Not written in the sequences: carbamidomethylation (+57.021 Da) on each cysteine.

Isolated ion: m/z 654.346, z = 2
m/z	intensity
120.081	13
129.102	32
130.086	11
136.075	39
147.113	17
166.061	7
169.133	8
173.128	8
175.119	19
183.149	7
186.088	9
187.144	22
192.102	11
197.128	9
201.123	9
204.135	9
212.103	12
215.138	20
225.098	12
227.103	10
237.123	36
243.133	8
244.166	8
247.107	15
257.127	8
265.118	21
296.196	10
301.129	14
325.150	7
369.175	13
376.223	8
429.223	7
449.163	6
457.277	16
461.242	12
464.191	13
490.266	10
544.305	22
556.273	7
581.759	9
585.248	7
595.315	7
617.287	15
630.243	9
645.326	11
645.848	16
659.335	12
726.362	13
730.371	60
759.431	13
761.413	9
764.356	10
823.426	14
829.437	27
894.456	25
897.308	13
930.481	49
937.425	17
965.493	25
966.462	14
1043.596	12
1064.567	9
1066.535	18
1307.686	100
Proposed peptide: YTITVADSPNVK (99%)
Modified residues: none | Monoisotopic mass: 1306.6769 Da | Explained intensity: 45% | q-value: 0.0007 | Observed mass: 1306.677 Da
Labelled peaks:
147.113	y1
457.277	y4
544.305	y5
659.335	y6
730.371	y7
829.437	y8
930.481	y9
265.118	b2
129.102	y1-H2O
130.086	y1-NH3
247.107	b2-H2O
461.242	b4-H2O
237.123	a2
1307.686	p
136.075	imm. Y

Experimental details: The digestion used trypsin. Spectra were acquired on Orbitrap Fusion Lumos.